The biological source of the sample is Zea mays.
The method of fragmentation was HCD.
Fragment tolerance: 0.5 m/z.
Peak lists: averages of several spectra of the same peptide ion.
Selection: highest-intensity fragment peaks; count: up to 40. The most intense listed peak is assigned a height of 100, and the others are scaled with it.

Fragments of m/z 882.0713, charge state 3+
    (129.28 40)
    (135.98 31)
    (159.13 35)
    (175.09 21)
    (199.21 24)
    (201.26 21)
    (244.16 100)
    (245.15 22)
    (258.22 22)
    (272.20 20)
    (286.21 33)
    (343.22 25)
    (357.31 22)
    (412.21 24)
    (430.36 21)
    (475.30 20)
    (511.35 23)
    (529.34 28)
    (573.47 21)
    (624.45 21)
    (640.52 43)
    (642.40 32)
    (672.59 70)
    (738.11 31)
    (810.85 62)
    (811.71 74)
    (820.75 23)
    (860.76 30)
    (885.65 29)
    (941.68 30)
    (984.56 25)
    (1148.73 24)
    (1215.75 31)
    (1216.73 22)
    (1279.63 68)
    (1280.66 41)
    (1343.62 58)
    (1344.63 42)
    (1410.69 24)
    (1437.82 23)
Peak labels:
- 175.09: y1 +R
- 573.47: y5
- 1343.62: y11
- 672.59: y11^2+
- 738.11: y12^2+ +M
- 244.16: b3 +SGV
- 343.22: b4 +V
- 529.34: b5 +W
- 642.40: b6 +L
- 885.65: b8 +DQ
- 511.35: b5-18
- 984.56: b9 or y8
- 135.98: imm(Y)
- 159.13: imm(W)
- 1344.63: y11 13C
Proposed peptide: SGVVWLDQVSVMPM[Oxidation]DTYM[Oxidation]GHGFR
Posterior probability: 99%
Alternatives: none in contention
Modified residues: oxidation on M14 and oxidation on M18
Calculated monoisotopic mass: 2643.1920 Da
Matched intensity: 42%
Bond coverage: 9 of 22
Stretches of unproven order: S1-V3, D7-Q8, V9-V11, P13-M18, G19-F22